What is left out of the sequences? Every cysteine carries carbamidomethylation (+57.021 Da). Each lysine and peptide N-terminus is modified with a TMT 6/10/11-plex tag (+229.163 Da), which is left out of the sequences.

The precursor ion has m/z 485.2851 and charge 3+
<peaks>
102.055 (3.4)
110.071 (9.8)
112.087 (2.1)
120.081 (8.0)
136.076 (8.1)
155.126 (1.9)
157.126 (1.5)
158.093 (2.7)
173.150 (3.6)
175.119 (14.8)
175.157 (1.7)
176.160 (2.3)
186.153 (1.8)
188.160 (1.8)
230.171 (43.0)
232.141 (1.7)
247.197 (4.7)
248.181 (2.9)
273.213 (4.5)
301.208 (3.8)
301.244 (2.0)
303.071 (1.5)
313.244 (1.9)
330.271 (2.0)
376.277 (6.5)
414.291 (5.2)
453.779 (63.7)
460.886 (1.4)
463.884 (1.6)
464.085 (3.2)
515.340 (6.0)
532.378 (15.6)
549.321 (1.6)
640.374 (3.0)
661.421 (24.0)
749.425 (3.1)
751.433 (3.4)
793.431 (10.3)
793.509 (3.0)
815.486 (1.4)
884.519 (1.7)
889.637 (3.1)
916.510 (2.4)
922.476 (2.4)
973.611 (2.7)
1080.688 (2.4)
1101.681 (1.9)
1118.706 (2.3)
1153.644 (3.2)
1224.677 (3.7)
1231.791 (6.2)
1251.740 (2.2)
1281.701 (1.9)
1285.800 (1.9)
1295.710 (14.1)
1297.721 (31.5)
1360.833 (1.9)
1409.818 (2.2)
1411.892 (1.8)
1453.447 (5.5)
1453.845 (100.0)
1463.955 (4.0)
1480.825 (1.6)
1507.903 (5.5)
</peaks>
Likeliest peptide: ALTYDEKR (prob. 0.99)
Chemical formula: C59[13C]8H110N14[15N]2O19
Mass error: -0.5 ppm
Bonds covered: 6 of 7
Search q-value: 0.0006
Protein match: Tubulin-specific chaperone D (TBCD, Q9BTW9)
Organism: Homo sapiens
Labelled peaks:
<peaks>
102.055 (3.4) <E immonium>
110.071 (9.8) <?>
112.087 (2.1) <R-NH3 immonium>
120.081 (8.0) <?>
136.076 (8.1) <Y immonium>
155.126 (1.9) <?>
157.126 (1.5) <?>
158.093 (2.7) <y1-NH3>
173.150 (3.6) <?>
175.119 (14.8) <y1>
175.157 (1.7) <?>
176.160 (2.3) <?>
186.153 (1.8) <?>
188.160 (1.8) <?>
230.171 (43.0) <intact tag>
232.141 (1.7) <?>
247.197 (4.7) <?>
248.181 (2.9) <?>
273.213 (4.5) <a1>
301.208 (3.8) <b1>
301.244 (2.0) <?>
303.071 (1.5) <?>
313.244 (1.9) <?>
330.271 (2.0) <?>
376.277 (6.5) <?>
414.291 (5.2) <b2>
453.779 (63.7) <?>
460.886 (1.4) <?>
463.884 (1.6) <?>
464.085 (3.2) <?>
515.340 (6.0) <b3>
532.378 (15.6) <y2>
549.321 (1.6) <?>
640.374 (3.0) <b7^2>
661.421 (24.0) <y3>
749.425 (3.1) <?>
751.433 (3.4) <?>
793.431 (10.3) <b5>
793.509 (3.0) <?>
815.486 (1.4) <?>
884.519 (1.7) <?>
889.637 (3.1) <?>
916.510 (2.4) <?>
922.476 (2.4) <b6>
973.611 (2.7) <?>
1080.688 (2.4) <?>
1101.681 (1.9) <?>
1118.706 (2.3) <?>
1153.644 (3.2) <y7>
1224.677 (3.7) <?>
1231.791 (6.2) <?>
1251.740 (2.2) <?>
1281.701 (1.9) <?>
1285.800 (1.9) <?>
1295.710 (14.1) <?>
1297.721 (31.5) <?>
1360.833 (1.9) <?>
1409.818 (2.2) <?>
1411.892 (1.8) <?>
1453.447 (5.5) <?>
1453.845 (100.0) <p>
1463.955 (4.0) <?>
1480.825 (1.6) <?>
1507.903 (5.5) <?>
</peaks>

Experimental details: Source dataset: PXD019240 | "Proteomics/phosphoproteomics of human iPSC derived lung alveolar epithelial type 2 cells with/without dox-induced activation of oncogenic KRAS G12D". Material from Homo sapiens was analysed. Experimental condition: strain: iPSC line with NKX2-1 GFP and SFTPC tdTomato reporters; material: iPSC-derived alveolar epithelial type 2 cells; genotype: doxycycline-inducible KRAS G12D in AAVS1; extract: whole proteome; tmt mix: doxycycline vs vehicle. The enzyme used for digestion was trypsin. Run on Q Exactive HF-X. Note that fragments of known charge are reported as if singly charged.